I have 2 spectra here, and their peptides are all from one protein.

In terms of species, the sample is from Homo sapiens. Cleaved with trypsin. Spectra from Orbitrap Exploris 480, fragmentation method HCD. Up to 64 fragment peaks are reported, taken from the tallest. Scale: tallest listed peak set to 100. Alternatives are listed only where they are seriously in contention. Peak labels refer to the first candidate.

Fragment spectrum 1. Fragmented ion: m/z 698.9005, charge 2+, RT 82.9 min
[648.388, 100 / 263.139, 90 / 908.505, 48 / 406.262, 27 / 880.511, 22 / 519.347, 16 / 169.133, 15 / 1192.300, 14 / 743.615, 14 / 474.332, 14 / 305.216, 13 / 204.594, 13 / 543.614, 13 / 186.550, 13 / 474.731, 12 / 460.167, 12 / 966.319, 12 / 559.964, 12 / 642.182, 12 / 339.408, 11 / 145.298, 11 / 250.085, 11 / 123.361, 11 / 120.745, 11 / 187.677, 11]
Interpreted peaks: [(263.139, "y2 +PF"), (406.262, "b1 +(+304.21)-T"), (519.347, "b2 +L"), (648.388, "b3 +E"), (908.505, "b5 +PY"), (880.511, "a5"), (305.216, "tag ion")]
Likeliest peptide: (+304.21)-TLEPYILPF
Match probability: 0.98

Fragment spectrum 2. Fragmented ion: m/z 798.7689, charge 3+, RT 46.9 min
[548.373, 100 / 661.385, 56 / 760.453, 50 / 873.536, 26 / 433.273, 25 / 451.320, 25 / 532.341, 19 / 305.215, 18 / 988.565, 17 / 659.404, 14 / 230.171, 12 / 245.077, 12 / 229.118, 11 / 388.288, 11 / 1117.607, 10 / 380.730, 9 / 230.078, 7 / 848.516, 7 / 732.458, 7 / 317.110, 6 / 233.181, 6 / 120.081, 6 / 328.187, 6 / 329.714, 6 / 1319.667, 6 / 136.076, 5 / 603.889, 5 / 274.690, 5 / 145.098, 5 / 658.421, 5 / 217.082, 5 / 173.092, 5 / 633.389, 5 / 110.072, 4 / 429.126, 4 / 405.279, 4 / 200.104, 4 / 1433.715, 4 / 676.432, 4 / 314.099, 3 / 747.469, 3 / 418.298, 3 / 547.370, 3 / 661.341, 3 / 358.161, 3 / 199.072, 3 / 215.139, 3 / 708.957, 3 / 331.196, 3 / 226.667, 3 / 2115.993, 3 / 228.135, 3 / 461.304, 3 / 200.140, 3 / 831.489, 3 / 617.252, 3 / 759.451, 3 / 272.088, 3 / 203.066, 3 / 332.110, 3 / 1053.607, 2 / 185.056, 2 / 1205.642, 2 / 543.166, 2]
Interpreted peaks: [(451.320, "y1 +K(+304.21)"), (548.373, "y2 +P"), (274.690, "y2²⁺"), (676.432, "y3 +Q"), (747.469, "y4 +A"), (848.516, "y5 +T"), (433.273, "b1 +(+304.21)-Q"), (532.341, "b2 +V"), (661.385, "b3 +E"), (760.453, "b4 +V"), (873.536, "b5 +L"), (988.565, "b6 +D"), (1117.607, "b7 +E"), (1319.667, "b9 +SD"), (1433.715, "b10 +N"), (658.421, "y3-H2O"), (659.404, "y3-NH3"), (831.489, "y5-NH3"), (405.279, "a1"), (633.389, "a3"), (732.458, "a4"), (145.098, "TA-CO internal"), (173.092, "TA internal"), (185.056, "SD-H2O internal"), (199.072, "ES-H2O internal"), (200.104, "AQ internal"), (200.140, "NI-CO internal"), (203.066, "SD internal"), (215.139, "IT internal"), (217.082, "ES internal"), (228.135, "NI internal"), (229.118, "VE internal"), (230.078, "DN internal"), (245.077, "DE internal"), (314.099, "DES-H2O internal"), (317.110, "SDN internal"), (328.187, "VEV internal"), (332.110, "DES internal"), (358.161, "LDE internal"), (305.215, "tag ion")]
Likeliest peptide: (+304.21)-QVEVLDESDNITAQPK(+304.21)
Match probability: 0.99

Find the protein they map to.
Structural maintenance of chromosomes flexible hinge domain-containing protein 1 (SMCHD1, A6NHR9).